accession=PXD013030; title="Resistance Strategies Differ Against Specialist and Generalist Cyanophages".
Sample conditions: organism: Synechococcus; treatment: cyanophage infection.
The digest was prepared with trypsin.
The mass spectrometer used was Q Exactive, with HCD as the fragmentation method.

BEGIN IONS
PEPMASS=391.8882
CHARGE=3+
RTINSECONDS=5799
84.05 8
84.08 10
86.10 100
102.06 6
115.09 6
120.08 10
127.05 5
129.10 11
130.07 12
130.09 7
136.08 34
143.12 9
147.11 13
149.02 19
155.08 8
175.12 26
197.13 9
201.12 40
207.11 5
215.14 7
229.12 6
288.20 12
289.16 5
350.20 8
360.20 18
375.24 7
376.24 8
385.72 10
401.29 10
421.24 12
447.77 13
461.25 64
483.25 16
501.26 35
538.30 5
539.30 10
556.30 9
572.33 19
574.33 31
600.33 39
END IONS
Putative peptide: RGWTVITANR (99%)
Formula: C51H84N18O14 | Intensity explained: 60% | Backbone bonds with an ion: 6 of 9 | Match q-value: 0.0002 | Neutral mass: 1172.643 Da
Assigned peaks:
86.10  L/I immonium
175.12  y1
197.13  internal-IT-18
201.12  internal-TV
215.14  internal-IT
289.16  y2
360.20  y3
461.25  y4
483.25  b4-18
501.26  b4
572.33  a5
574.33  y5
600.33  b5